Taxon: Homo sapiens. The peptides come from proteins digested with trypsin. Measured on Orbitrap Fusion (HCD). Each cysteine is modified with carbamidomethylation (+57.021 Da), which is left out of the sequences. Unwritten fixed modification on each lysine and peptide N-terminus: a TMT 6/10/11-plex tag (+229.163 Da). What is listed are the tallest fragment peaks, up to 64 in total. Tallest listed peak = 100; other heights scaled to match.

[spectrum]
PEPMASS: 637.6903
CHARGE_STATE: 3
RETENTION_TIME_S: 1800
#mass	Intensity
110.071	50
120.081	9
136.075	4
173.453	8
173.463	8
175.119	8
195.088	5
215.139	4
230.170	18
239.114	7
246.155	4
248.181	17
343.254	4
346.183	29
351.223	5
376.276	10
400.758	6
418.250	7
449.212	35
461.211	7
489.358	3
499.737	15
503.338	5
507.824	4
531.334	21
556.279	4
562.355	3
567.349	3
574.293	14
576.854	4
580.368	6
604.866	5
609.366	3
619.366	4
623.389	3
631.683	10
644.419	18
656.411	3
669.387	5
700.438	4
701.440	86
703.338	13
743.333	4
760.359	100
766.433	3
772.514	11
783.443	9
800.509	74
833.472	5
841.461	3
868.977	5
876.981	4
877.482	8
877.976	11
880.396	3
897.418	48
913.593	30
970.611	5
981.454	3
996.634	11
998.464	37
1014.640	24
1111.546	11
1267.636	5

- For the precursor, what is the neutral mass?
  1910.049 Da, from (m/z − 1.00728) × 3.

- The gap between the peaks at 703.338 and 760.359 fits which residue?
  The residue mass of glycine (G) is 57.021, which matches the gap of 57.021.

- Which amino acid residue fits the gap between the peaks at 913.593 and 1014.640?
  The step is 101.047; threonine (T) has residue mass 101.048 and matches it.

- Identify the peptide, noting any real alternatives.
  {"STLLGVLTHGELDNGR": 0.99}

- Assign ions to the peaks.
  175.119 y1, 346.183 y3, 461.211 y4, 574.293 y5, 703.338 y6, 760.359 y7, 897.418 y8, 449.212 y8^2, 998.464 y9, 499.737 y9^2, 1111.546 y10, 556.279 y10^2, 1267.636 y12, 418.250 b2, 531.334 b3, 644.419 b4, 701.440 b5, 800.509 b6, 913.593 b7, 1014.640 b8, 604.866 b10^2, 669.387 b11^2, 783.443 b13^2, 868.977 b15^2, 743.333 y7-17, 880.396 y8-17, 996.634 b8-18, 567.349 b9-18^2, 503.338 a3, 772.514 a6, 631.683 parent-18^3, 195.088 int HG, 215.139 int TL, 239.114 int TH, 110.071 immonium H, 230.170 tag ion

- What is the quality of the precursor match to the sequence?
  By calculation the m/z is 637.6881, which means an error of +3.5 ppm.